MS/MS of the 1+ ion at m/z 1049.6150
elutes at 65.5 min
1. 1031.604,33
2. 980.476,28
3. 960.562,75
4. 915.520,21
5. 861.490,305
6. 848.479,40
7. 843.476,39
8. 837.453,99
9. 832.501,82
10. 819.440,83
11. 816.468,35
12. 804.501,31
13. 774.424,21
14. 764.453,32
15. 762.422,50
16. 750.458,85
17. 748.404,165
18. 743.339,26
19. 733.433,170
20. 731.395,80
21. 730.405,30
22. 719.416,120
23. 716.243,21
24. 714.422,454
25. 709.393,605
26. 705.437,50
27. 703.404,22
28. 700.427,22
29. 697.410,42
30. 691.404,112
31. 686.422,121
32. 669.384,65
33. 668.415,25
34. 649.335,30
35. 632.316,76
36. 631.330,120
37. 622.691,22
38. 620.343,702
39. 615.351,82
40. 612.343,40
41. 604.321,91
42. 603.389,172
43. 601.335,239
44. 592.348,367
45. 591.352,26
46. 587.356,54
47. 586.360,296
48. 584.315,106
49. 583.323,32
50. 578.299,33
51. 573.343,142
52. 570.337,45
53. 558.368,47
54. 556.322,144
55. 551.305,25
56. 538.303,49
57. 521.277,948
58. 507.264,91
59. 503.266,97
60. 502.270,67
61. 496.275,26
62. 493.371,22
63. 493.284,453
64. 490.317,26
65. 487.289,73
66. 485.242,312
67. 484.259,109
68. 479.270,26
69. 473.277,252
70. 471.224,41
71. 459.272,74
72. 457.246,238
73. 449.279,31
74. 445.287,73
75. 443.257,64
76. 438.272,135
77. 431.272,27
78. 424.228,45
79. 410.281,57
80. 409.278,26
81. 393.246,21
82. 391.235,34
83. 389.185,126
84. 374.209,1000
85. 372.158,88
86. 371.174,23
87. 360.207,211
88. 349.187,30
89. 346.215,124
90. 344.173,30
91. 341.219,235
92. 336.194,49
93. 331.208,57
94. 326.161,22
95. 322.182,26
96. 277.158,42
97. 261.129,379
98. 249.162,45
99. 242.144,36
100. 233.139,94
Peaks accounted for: 336.19 -> y3, 341.22 -> b3, 374.21 -> PYI internal, 389.19 -> QPY internal, 410.28 -> a4, 424.23 -> YIF internal, 431.27 -> y4-H2O, 438.27 -> b4, 449.28 -> y4, 502.27 -> LQPY internal, 521.28 -> PYIF internal, 573.34 -> a5, 583.32 -> b5-H2O, 584.32 -> b5-NH3, 601.34 -> b5, 612.34 -> y5, 620.34 -> PYIFV internal, 686.42 -> a6, 709.39 -> y6, 714.42 -> b6, 837.45 -> y7, 843.48 -> b7-H2O, 861.49 -> b7, 960.56 -> b8, 1031.60 -> p-H2O
Leading candidate: VLQPYIFVA, near certain
Modifications: none
Formula: C53H80N10O12
Theoretical neutral mass: 1048.5957 Da
Mass error: +11.4 ppm
Explained intensity: 47%
Cleavages seen: 7 of 8
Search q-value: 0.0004
Source protein: Cystic fibrosis transmembrane conductance regulator (CFTR, P13569)
Location: 1010-1018
Organism: Homo sapiens

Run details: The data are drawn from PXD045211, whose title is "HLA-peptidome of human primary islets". Origin (species): Homo sapiens. Sample details: material: pancreatic islets; clinical group: non-diabetic donor; treatment: none (untreated); extract: HLA class I-bound peptides (W6/32 immunoprecipitation). Was there a digestion step? No, the peptides were measured without protease treatment. Measured on timsTOF SCP.